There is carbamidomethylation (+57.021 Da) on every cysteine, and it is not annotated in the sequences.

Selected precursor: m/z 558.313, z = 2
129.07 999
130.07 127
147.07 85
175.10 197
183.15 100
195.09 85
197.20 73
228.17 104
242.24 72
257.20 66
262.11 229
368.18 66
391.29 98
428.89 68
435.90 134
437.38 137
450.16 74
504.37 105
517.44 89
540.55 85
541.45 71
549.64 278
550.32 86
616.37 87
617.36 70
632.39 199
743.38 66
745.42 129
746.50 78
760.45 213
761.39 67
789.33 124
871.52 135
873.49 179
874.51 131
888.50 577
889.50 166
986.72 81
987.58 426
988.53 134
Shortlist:
1) KVQQQLESR: 0.99
Modifications: none; Formula: C46H82N16O16; Calculated mass: 1114.6095 Da; Explained intensity: 50%; Backbone bonds with an ion: 8 of 8; Source protein: ATP-dependent RNA helicase DeaD (deaD, P57453); Residues: 389-397; Residues whose order the peaks leave open: none
Annotation: y1 = 175.10 | y2 = 262.11 | y3 = 391.29 | y4 = 504.37 | y5 = 632.39 | y6 = 760.45 | y7 = 888.50 | y8 = 987.58 | b2 = 228.17 | y6-NH3 = 743.38 | y7-NH3 = 871.52 | y7-H2O^2+ = 435.90 | precursor-H2O^2+ = 549.64 | y6 isotope = 761.39 | y7 isotope = 889.50 | y8 isotope = 988.53

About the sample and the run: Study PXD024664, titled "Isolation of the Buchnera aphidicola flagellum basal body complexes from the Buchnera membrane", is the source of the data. Sampled organism(s): Buchnera aphidicola str. APS (Acyrthosiphon pisum). Experimental condition: strain: APS (symbiont of Acyrthosiphon pisum); material: Buchnera cells isolated from pea aphids; host: Acyrthosiphon pisum line LSR1, 4th instar. Cleavage enzyme: trypsin. Instrument for these spectra: Orbitrap Fusion. Fragments were measured at unit resolution, so match them within 0.5 m/z.